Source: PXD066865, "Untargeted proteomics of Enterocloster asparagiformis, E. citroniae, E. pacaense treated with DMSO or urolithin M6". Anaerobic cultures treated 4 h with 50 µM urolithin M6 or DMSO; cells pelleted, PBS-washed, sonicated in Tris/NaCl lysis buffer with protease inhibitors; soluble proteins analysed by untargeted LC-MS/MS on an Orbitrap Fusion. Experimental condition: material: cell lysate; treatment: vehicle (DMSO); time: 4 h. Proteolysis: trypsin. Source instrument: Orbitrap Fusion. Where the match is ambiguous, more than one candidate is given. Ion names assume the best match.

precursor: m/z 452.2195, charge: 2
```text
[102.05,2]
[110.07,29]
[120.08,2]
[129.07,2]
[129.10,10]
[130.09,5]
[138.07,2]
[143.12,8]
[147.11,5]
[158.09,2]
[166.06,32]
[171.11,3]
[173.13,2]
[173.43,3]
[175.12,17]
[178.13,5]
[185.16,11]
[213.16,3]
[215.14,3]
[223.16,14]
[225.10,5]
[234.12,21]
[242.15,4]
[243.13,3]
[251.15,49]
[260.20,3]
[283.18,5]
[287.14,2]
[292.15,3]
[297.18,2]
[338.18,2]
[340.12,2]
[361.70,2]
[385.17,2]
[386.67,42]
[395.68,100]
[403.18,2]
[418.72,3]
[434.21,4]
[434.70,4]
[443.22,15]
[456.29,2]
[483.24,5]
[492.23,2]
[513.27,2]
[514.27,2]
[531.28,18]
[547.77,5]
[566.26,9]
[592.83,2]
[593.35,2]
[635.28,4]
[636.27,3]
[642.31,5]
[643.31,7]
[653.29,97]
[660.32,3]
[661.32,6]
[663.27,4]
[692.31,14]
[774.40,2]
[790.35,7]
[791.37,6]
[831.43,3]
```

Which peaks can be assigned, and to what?
imm(E) 102.05
imm(H) 110.07
imm(F) 120.08
y1-NH3+ 158.09
y1+ 175.12
a2+ 223.16
internal HS 225.10
b2+ 251.15
y2-NH3+ 287.14
b3+ 338.18
internal HSD 340.12
y6-H2O++ 386.67
y6++ 395.68
precursor-H2O++ 443.22
y4+ 566.26
y5-H2O+ 635.28
y5+ 653.29
y6+ 790.35

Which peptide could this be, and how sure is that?
IHSDFER (high, 95%)

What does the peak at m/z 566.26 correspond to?
The ion y4+ gives the peak at m/z 566.26; it corresponds to the last 4 residues (DFER), charge 1+.